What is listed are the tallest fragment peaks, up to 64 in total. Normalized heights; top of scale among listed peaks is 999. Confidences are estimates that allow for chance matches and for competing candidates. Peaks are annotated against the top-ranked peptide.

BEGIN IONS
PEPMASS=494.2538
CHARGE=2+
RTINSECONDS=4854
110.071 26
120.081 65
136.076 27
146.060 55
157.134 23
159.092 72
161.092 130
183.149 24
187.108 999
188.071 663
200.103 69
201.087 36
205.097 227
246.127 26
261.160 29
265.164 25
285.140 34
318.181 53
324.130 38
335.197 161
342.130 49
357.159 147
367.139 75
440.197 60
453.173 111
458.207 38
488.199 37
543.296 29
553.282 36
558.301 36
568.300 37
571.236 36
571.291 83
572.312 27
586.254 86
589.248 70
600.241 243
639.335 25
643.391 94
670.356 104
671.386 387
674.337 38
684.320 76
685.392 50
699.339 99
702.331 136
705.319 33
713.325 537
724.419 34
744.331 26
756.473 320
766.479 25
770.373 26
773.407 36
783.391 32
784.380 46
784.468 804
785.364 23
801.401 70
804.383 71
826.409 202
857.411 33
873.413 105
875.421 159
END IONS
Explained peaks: y2 +PA = 187.108 | b4 = 488.199 | b5 +T = 589.248 | b6 +L = 702.331 | b7 +V = 801.401 | b3-H2O = 342.130 | b5-H2O = 571.236 | b6-H2O = 684.320 | b7-H2O = 783.391 | b7-NH3 = 784.380 | a6 = 674.337 | a7 = 773.407 | int(PMQ) = 357.159 | int(PMQT) = 458.207 | int(PMQTL) = 571.291 | int(PMQTLV) = 670.356
Matches:
1) MPMQTLVPA, very strong
Theoretical neutral mass: 986.4929 Da
Bond coverage: 4 of 8
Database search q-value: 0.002
Protein match: Prosaposin (PSAP, P07602)
Location: 277-285
Species: Homo sapiens
Observed mass: 986.493 Da

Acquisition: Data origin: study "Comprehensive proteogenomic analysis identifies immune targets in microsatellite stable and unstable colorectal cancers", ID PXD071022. Species: Homo sapiens. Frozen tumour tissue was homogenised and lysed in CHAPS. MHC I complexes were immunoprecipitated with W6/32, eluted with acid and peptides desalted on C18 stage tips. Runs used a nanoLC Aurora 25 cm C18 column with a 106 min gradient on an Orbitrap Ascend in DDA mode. Experimental condition: material: primary tumor tissue (colon); clinical group: colorectal adenocarcinoma; extract: HLA class I peptides (W6/32 immunoprecipitation). Protease: none. The peptides were measured on Orbitrap Ascend.